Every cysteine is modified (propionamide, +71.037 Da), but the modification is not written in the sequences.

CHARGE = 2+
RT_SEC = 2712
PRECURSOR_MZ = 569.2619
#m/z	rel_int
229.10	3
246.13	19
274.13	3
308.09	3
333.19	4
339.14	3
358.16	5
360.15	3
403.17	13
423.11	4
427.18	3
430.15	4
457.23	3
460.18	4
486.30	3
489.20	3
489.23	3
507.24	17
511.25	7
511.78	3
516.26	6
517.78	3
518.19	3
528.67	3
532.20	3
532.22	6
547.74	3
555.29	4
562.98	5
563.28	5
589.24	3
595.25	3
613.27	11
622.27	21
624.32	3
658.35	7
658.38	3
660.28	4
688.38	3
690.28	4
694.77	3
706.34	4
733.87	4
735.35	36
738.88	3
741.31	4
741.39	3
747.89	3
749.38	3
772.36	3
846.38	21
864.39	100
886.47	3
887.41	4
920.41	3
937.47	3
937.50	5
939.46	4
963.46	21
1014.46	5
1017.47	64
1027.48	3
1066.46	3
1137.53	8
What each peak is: y2 +WK = 333.19; y3 +C = 507.24; y4 +D = 622.27; y5 +L = 735.35; y6 +E = 864.39; y7 +V = 963.46; b2 +CV = 274.13; b3 +E = 403.17; y3-H2O = 489.23; y6-H2O = 846.38; b5-H2O = 613.27; a2 = 246.13; int ELD = 358.16; int LDCW = 589.24
Sequences that fit:
1) CVELDCWK: 99%
Modifications: only the fixed ones
Chemical formula: C49H76N12O15S2
Calculated monoisotopic mass: 1136.4995 Da
Share of listed intensity explained: 53%
Bond coverage: 6 of 7

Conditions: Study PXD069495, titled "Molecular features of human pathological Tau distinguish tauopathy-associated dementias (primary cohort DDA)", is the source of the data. Sample origin: Homo sapiens. Sample conditions: material: cerebral cortex; clinical group: Alzheimer disease; extract: sarkosyl-insoluble fraction. Protease used: trypsin. Data acquired on timsTOF Pro.